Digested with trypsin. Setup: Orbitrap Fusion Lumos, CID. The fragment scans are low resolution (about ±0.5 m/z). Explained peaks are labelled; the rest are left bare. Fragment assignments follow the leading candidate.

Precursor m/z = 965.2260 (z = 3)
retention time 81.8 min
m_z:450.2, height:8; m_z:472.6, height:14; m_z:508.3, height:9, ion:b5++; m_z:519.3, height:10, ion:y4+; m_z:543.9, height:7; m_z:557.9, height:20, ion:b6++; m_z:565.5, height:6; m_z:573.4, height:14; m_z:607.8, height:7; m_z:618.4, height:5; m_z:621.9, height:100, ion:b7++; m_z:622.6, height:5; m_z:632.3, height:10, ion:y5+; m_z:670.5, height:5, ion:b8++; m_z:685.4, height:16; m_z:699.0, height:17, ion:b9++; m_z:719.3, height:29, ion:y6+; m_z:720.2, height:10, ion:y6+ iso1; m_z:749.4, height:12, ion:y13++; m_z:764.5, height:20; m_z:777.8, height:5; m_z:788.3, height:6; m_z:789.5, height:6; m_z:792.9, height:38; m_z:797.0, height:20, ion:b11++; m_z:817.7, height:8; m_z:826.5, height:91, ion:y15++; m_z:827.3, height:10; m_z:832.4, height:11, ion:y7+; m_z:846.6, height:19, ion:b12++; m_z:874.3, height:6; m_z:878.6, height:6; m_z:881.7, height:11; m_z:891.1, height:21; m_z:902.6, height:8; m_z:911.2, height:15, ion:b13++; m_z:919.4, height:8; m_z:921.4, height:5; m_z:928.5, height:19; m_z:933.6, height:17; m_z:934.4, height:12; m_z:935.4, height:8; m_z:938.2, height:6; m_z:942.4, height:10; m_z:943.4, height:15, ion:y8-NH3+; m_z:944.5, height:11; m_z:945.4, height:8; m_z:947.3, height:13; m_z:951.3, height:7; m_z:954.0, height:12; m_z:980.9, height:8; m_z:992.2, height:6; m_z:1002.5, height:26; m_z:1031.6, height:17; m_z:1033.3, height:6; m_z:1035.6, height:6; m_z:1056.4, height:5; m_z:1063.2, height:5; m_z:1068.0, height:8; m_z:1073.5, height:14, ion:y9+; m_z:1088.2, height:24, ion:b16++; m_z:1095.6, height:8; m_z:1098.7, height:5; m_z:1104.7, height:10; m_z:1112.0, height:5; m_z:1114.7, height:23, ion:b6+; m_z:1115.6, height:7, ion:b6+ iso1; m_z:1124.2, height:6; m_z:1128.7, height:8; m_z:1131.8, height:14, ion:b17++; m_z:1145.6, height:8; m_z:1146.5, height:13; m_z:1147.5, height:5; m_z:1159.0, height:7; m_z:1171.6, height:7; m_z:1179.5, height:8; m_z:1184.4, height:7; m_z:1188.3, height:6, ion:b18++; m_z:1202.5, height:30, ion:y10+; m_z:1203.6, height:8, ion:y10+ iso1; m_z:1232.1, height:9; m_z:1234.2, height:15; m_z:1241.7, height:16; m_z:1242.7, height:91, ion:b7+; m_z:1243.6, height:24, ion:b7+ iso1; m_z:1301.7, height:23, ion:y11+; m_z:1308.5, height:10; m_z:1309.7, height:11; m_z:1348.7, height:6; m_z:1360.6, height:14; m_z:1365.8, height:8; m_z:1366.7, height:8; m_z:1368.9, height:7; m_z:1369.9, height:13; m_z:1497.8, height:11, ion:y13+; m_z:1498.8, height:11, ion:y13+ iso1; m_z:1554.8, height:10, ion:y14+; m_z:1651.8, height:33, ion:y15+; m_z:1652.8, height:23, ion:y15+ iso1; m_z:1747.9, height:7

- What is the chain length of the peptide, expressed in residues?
  It contains 22 residues.

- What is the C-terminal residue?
  Arginine, i.e. R.

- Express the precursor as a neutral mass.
  First m/z − 1.00728, then × 3: 2892.656 Da.

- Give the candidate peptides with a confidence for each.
  [TMT6plex]-EK[TMT6plex]VEAVQPGPVVELQLSLSQER [confident]

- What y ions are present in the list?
  y4, y5, y6, y7, y9, y10, y11, y13, y14 and y15.

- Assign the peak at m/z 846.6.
  Ion: b12++. m/z: 846.6. Corresponds to the first 12 residues (EKVEAVQPGPVV), charge 2+.

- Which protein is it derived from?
  Synaptopodin-2 (SYNPO2, Q9UMS6), residues 186 to 207.

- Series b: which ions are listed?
  b5, b6, b7, b8, b9, b11, b12, b13, b16, b17 and b18.